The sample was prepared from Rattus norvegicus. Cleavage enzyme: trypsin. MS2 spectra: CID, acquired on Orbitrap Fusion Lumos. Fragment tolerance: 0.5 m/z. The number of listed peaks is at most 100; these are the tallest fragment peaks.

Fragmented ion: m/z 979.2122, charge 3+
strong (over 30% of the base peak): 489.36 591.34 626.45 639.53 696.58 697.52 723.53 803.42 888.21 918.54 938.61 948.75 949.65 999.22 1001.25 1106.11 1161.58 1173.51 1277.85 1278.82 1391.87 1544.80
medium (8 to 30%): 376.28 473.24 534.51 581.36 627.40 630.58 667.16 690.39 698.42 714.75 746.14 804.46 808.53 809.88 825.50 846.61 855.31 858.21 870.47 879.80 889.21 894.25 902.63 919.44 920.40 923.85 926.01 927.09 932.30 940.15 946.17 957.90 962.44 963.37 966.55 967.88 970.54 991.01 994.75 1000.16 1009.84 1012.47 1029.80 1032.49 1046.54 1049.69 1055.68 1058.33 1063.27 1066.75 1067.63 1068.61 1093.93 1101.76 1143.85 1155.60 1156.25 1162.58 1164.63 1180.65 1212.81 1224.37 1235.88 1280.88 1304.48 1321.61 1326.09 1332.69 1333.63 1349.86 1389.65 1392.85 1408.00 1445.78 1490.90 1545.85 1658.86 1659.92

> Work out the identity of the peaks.
376.28 is y(1), 489.36 is y(2), 534.51 is y(7)++, 591.34 is b(3), 626.45 is y(3), 627.40 is y(3) iso1, 639.53 is y(9)++, 690.39 is b(4), 696.58 is y(10)++, 697.52 is y(4), 698.42 is y(4) iso1, 723.53 is b(11)++, 746.14 is y(11)++, 803.42 is b(5), 804.46 is b(5) iso1, 808.53 is y(5)-NH3, 825.50 is y(5), 888.21 is y(14)++, 918.54 is b(6), 919.44 is b(6) iso1, 926.01 is b(15)-H2O++, 938.61 is y(6), 1009.84 is y(16)++, 1046.54 is b(7), 1049.69 is y(7)-H2O, 1067.63 is y(7), 1068.61 is y(7) iso1, 1155.60 is b(19)++, 1161.58 is b(8), 1162.58 is b(8) iso1, 1173.51 is y(19)++, 1180.65 is y(8), 1224.37 is b(20)++, 1277.85 is y(9), 1278.82 is y(9) iso1, 1280.88 is b(21)++, 1304.48 is y(21)++, 1332.69 is b(10), 1333.63 is b(10) iso1, 1391.87 is y(10), 1392.85 is y(10) iso1, 1445.78 is b(11), 1490.90 is y(11), 1544.80 is b(12), 1545.85 is b(12) iso1, 1658.86 is b(13), 1659.92 is b(13) iso1

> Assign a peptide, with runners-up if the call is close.
(+229.16)-VFDVLDQDGNIVNPLEIQAHLK(+229.16)
Posterior probability: 0.99
Next best: none in contention

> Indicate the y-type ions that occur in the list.
y1, y2, y3, y4, y5, y6, y7, y8, y9, y10, y11, y14, y16, y19 and y21.